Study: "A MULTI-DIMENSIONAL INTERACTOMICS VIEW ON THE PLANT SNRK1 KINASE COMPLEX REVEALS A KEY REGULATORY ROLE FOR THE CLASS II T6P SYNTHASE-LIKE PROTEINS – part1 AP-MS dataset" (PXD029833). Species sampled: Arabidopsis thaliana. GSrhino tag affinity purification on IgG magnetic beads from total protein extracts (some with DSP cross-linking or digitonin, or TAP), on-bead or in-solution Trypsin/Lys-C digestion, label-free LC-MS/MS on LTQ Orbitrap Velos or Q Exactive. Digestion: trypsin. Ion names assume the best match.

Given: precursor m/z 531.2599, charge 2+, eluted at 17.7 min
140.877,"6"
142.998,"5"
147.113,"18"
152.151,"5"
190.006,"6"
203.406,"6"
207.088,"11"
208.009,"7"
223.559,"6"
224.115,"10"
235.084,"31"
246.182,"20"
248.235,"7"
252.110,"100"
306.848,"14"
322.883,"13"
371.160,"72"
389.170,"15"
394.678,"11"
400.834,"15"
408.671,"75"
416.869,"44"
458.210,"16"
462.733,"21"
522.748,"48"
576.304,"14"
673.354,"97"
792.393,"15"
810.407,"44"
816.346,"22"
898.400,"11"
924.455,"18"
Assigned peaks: 147.113 [y1], 246.182 [y2], 576.304 [y5], 673.354 [y6], 810.407 [y7], 924.455 [y8], 462.733 [y8(2+)], 252.110 [b2], 389.170 [b3], 816.346 [b7], 408.671 [b7(2+)], 458.210 [b8(2+)], 235.084 [b2-NH3], 371.160 [b3-H2O], 224.115 [a2], 522.748 [prec-NH3(2+)]
Shortlist: {"HNHPSNEVK": "99%"}
PTMs: none; Elemental formula: C44H68N16O15; Explained intensity: 78%; Cleavages seen: 6 of 8; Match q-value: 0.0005; Order taken from the database: S5-E7